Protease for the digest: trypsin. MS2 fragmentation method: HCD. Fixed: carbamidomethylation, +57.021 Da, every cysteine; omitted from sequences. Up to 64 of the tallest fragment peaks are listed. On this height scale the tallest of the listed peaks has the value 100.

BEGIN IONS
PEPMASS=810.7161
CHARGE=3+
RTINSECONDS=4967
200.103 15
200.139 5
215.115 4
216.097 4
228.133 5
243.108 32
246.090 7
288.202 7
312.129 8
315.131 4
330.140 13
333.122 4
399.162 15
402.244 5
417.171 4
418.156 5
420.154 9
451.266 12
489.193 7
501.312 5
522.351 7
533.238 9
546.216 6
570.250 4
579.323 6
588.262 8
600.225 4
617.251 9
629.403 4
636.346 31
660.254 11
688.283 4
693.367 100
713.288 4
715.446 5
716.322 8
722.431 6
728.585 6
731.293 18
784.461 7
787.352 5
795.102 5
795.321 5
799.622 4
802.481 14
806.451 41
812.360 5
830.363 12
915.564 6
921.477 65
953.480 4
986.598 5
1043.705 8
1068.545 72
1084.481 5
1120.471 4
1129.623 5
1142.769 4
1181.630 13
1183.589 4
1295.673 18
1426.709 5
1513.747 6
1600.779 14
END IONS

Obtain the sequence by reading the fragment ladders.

Precursor m/z 810.7161 at 3+ works out to 2429.126 Da neutral mass.

Reading the y ions from the C-terminus, with water plus a proton (19.018) as the start:
y2 288.202: +269.184 = perhaps L/I + R (order unknown)
y3 451.266: +163.064 = Y
y4 579.323: +128.057 = Q
y5 636.346: +57.023 = G
y6 693.367: +57.021 = G
y7 806.451: +113.084 = L/I
y8 921.477: +115.026 = D
y9 1068.545: +147.068 = F
y10 1181.630: +113.085 = L/I
y11 1295.673: +114.043 = N
y12 1426.709: +131.036 = M
y13 1513.747: +87.038 = S
y14 1600.779: +87.032 = S
Whole peptide (MH+) minus the last y ion: 829.35 = a stretch of undetermined residues

b series, reading in from the N-terminus, initial value a proton (1.007):
b2 243.108: +242.101 = perhaps N + Q (order unknown)
b3 330.140: +87.032 = S
b4 417.171: +87.031 = S
b6 660.254: +243.083 = perhaps D + Q, or E + N, or G + W (order unknown)
b7 731.293: +71.039 = A
b8 830.363: +99.070 = V

These singly charged ions give only part of the sequence: {242.101}SS{243.083}AVSSMNLFDLGGQY{269.184}. Each L may be isoleucine.

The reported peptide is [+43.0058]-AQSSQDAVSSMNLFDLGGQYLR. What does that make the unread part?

Gap 242.101 -> [+43.0058]-AQ (242.102)
Gap 243.083 -> QD (243.086)
Gap 269.184 -> LR (269.185)
The whole peptide comes to 2429.128 Da, against 2429.126 measured.

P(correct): 99%
Peaks accounted for: {"internal-NL-CO": 200.139, "a2": 215.115, "internal-QS": 216.097, "internal-NL": 228.133, "b2": 243.108, "internal-MN": 246.090, "y2": 288.202, "b3-H2O": 312.129, "internal-QDA": 315.131, "b3": 330.140, "internal-SMN": 333.122, "b4-H2O": 399.162, "b4": 417.171, "internal-SSQD": 418.156, "internal-SSMN": 420.154, "y3": 451.266, "y4": 579.323, "y5": 636.346, "b6": 660.254, "y6": 693.367, "b7-H2O": 713.288, "b7": 731.293, "y7": 806.451, "b8": 830.363, "y8": 921.477, "y9": 1068.545, "y10": 1181.630, "y11": 1295.673, "y12": 1426.709, "y13": 1513.747, "y14": 1600.779}